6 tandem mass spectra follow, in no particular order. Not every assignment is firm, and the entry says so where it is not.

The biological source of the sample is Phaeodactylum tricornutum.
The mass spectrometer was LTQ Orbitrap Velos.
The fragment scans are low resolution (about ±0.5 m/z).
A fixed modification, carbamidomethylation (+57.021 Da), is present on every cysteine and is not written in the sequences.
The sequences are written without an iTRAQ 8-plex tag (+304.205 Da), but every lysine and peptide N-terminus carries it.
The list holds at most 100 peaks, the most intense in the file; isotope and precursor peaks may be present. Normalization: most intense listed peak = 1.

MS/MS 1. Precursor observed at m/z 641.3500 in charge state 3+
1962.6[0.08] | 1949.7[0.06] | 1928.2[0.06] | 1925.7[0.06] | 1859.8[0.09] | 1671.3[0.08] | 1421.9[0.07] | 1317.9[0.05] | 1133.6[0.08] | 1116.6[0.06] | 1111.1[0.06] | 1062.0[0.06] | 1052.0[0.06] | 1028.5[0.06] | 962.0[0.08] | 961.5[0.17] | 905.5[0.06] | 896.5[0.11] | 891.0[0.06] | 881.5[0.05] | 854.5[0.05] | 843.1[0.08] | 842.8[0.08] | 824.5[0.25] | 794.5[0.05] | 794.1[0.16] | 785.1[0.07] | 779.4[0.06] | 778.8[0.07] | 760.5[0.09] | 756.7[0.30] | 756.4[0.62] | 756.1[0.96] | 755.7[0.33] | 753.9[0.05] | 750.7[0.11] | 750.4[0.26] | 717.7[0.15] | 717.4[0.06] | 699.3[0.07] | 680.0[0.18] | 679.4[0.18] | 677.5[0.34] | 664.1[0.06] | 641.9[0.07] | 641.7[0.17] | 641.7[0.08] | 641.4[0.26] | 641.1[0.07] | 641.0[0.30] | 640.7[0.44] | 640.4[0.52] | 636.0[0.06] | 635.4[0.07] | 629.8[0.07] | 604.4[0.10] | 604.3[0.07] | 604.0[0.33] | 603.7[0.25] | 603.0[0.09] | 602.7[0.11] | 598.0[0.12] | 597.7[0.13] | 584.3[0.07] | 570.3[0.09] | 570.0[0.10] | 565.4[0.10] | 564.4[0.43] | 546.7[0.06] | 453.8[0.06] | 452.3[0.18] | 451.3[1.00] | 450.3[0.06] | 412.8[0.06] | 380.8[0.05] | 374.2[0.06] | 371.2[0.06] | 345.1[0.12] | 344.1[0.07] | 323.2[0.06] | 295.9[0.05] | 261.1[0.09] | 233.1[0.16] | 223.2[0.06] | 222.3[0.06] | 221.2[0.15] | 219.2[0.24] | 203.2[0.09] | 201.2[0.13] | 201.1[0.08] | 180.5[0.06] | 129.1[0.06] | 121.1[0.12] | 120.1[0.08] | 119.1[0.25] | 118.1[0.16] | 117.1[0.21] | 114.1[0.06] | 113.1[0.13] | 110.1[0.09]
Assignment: not identified
Observed mass: 1921.028 Da

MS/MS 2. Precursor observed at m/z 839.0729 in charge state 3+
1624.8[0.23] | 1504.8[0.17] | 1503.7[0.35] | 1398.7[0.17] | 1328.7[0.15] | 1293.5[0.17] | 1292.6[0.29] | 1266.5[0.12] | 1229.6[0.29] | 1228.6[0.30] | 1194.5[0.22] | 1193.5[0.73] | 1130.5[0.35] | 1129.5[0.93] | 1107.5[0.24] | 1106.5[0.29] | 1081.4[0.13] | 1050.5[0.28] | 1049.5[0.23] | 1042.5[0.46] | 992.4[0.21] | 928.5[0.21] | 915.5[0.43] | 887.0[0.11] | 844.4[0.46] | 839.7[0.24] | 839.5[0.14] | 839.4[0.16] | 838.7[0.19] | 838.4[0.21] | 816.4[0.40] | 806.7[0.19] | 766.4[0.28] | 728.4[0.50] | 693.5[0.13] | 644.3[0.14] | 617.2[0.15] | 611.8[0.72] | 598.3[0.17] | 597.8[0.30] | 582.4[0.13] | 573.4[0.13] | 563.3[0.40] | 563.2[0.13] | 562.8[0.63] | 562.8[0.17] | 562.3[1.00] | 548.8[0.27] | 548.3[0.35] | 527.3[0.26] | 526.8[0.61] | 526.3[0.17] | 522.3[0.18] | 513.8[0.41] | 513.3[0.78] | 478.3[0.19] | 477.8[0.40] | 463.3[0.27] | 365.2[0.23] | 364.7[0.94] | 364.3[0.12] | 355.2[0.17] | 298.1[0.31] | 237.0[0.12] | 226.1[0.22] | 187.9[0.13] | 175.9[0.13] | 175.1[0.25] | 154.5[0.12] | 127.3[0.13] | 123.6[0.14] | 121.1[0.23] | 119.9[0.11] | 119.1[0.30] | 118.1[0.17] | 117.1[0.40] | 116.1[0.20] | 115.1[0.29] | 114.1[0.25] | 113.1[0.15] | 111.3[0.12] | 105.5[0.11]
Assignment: M(+15.99)KQLVS(+79.97)AVDDES(+79.97)PRR 0.99
Explained intensity: 16% | Observed mass: 2514.197 Da
Annotation:
mz,ion
175.1,y1
298.1,y4++
477.8,y7++
513.8,y9-H3PO4++
527.3,y8++
562.8,y9++
806.7,prec-H3PO4+++
816.4,y13++
1292.6,y11-H3PO4
1293.5,y11-H3PO4 M+1
1503.7,y12
1504.8,y12 M+1

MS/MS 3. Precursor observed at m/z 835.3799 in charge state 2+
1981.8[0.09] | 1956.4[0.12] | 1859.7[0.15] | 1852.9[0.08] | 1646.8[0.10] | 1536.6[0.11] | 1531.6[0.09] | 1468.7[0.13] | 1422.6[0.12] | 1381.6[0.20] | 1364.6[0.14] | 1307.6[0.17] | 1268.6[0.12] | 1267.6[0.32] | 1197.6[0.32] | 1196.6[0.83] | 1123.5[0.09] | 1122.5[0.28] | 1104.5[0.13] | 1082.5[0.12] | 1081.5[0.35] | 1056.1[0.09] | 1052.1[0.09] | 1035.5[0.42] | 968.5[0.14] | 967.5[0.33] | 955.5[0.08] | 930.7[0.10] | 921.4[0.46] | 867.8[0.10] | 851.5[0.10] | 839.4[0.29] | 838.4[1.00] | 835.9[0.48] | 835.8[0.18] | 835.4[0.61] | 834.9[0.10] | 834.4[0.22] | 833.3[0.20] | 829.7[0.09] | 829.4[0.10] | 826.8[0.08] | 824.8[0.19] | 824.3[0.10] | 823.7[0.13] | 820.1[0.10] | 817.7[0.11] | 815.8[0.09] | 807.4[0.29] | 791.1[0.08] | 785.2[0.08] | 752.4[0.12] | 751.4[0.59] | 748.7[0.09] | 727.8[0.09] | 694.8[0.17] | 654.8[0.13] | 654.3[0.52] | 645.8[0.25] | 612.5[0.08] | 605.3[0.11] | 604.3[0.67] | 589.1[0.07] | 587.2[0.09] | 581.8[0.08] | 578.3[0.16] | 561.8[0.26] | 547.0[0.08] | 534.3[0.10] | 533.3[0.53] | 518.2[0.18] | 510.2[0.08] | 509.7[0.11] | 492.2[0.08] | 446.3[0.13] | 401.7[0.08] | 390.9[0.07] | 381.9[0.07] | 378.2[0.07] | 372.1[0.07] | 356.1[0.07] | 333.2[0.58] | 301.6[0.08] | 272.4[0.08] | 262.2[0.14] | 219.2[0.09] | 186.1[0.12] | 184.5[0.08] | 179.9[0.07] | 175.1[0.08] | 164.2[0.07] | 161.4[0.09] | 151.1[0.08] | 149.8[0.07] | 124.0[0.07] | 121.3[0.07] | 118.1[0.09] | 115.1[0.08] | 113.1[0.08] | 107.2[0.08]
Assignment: no peptide assigned
Observed mass: 1668.745 Da

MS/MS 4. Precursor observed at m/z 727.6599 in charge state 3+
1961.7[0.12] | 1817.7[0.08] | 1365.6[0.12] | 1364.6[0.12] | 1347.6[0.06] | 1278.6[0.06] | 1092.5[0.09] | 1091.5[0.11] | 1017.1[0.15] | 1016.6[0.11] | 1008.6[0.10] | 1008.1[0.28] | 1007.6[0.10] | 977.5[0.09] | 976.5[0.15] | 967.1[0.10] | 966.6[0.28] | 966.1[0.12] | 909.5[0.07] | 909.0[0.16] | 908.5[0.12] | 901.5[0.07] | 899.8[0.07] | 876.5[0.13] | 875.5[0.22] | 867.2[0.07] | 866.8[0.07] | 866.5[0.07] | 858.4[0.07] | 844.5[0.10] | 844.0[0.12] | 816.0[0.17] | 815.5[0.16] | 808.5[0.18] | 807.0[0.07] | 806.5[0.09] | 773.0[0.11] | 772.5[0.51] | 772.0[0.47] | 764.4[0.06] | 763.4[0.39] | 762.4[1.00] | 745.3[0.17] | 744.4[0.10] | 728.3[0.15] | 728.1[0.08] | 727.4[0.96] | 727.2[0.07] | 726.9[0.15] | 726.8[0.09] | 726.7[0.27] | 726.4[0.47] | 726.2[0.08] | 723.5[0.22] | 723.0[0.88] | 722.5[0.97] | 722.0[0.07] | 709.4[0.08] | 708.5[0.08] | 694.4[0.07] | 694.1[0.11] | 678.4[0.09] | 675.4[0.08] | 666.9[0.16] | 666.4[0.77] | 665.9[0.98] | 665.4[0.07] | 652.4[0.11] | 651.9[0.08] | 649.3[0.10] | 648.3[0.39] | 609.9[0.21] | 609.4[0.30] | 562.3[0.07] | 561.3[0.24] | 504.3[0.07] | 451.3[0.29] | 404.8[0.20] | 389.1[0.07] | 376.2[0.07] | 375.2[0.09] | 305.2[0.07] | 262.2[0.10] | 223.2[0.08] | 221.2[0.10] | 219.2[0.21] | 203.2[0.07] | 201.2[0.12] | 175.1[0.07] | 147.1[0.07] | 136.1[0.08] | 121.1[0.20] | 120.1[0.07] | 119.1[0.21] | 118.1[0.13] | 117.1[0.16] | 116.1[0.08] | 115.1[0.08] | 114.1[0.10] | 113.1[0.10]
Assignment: no reliable match
Observed mass: 2179.958 Da

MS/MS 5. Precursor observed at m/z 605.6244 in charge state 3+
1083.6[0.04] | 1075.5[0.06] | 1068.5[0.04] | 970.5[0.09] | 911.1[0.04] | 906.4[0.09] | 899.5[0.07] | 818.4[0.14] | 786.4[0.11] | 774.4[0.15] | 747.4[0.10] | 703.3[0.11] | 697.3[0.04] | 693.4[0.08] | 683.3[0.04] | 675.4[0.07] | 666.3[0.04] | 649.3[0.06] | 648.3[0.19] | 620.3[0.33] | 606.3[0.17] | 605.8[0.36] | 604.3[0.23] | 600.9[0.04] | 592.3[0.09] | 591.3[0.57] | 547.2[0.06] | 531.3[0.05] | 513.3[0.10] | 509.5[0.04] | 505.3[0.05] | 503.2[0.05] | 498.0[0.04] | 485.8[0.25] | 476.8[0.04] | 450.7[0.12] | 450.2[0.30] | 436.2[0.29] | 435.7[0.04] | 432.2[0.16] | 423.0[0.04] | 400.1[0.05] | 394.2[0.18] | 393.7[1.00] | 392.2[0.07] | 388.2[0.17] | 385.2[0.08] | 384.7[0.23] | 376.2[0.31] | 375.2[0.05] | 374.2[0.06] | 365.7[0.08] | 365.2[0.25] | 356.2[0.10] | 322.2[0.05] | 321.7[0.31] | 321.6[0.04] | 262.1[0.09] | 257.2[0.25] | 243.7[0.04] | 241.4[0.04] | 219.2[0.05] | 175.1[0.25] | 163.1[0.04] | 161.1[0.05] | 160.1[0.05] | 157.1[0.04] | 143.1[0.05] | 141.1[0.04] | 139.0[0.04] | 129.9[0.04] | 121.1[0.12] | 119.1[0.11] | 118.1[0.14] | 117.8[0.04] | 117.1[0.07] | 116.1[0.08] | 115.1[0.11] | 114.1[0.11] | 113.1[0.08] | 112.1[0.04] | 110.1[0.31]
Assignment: S(+79.97)ELMALS(+79.97)VPFTR 0.60; S(+79.97)ELMALSVPFT(+79.97)R 0.15
Observed mass: 1813.851 Da
Annotation, taking the likeliest candidate:
mz,ion
157.1,y1-H2O
175.1,y1
384.7,y6-H2O++
393.7,y6++
450.2,y7++
485.8,y8++
648.3,b8++ or b9-H3PO4++
747.4,b4-H3PO4
786.4,y6
818.4,b5-H3PO4
899.5,y7
970.5,y8

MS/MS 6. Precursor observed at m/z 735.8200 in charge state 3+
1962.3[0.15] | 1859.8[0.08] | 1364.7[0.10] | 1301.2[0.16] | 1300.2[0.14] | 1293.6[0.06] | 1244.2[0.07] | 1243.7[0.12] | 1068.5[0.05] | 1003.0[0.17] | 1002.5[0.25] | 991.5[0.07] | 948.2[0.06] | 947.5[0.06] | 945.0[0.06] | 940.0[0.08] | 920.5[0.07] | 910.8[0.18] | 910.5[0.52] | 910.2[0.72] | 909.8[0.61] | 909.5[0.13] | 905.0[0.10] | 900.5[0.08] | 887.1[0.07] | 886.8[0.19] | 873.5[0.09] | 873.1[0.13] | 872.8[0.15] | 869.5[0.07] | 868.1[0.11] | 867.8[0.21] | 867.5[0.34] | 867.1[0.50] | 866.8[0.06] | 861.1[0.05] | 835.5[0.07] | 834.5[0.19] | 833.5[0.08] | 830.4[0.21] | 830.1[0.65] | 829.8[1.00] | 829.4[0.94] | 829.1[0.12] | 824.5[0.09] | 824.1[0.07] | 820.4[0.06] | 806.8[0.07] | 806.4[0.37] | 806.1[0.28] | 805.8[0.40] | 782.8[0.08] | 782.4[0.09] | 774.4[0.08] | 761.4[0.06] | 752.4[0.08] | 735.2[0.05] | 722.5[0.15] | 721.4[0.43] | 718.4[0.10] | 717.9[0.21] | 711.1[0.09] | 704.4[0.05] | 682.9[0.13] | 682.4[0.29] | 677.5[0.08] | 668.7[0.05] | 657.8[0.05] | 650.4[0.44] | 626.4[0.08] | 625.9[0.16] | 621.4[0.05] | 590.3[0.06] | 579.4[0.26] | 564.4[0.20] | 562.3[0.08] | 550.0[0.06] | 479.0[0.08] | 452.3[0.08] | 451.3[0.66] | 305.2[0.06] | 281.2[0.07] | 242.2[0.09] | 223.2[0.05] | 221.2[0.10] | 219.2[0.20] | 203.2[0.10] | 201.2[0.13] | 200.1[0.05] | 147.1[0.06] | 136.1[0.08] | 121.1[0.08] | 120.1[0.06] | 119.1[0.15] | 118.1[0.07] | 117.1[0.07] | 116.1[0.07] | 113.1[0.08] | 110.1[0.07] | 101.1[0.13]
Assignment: not identified
Observed mass: 2204.438 Da